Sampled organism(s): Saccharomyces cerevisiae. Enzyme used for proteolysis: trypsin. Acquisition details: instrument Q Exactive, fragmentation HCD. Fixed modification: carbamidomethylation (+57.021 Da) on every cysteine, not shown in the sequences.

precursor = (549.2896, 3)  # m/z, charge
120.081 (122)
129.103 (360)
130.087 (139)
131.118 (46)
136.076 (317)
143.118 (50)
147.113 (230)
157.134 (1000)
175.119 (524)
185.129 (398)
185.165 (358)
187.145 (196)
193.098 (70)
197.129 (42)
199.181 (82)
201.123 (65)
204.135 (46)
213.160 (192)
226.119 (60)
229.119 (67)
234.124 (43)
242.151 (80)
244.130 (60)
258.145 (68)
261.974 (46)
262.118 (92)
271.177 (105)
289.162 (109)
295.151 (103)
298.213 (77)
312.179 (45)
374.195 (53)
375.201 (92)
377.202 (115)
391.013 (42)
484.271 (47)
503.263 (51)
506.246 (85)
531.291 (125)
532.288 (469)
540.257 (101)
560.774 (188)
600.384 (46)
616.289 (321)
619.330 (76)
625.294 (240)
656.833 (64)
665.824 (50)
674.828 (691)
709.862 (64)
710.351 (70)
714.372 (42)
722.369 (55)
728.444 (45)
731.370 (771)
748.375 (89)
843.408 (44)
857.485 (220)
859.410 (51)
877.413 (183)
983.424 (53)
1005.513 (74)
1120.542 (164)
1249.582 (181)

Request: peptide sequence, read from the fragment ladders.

Precursor record: m/z 549.2896 | charge 3+ | neutral mass 1644.847 Da.

y series read C-terminus first; origin at water plus a proton (19.018):
y1 147.113: +128.095 = K
y3 377.202: +230.089 = a gap consistent with E + T, or M + V
y4 506.246: +129.044 = E
y5 619.330: +113.084 = L/I
y6 748.375: +129.045 = E
y7 877.413: +129.038 = E
y8 1005.513: +128.100 = K
y9 1120.542: +115.029 = D
y10 1249.582: +129.040 = E
Gap from the last y ion to MH+: 396.27 = residues not identified by this step

Take a proton (1.007) as the start and read the b series from the N-terminus:
b2 185.129: +184.122 = a gap consistent with A + L/I
b3 298.213: +113.084 = L/I

Across the two ladders, b 298.213 to the complement of y 1249.582: 99.07 = V

So far the sequence reads [gap 184.122]LVEDKEELE[gap 230.089]K, with masses in place of the unread parts. Any L could be I.

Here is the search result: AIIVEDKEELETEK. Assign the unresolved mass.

- AI: calculated 184.121, observed 184.122
- TE: calculated 230.090, observed 230.089
Total: 1644.846 Da calculated, 1644.847 Da from the precursor.

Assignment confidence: 99%
Explained peaks:
* 129.103 = y1-H2O
* 130.087 = y1-NH3
* 147.113 = y1
* 157.134 = a2
* 185.129 = b2
* 185.165 = int(IV-CO)
* 201.123 = int(VE-CO)
* 213.160 = int(IV)
* 229.119 = int(VE)
* 244.130 = int(DK)
* 258.145 = y2-H2O
* 298.213 = b3
* 377.202 = y3
* 503.263 = y8++
* 506.246 = y4
* 560.774 = y9++
* 616.289 = y10-H2O++
* 619.330 = y5
* 625.294 = y10++
* 665.824 = y11-H2O++
* 674.828 = y11++
* 722.369 = y12-H2O++
* 731.370 = y12++
* 748.375 = y6
* 859.410 = y7-H2O
* 877.413 = y7
* 1005.513 = y8
* 1120.542 = y9
* 1249.582 = y10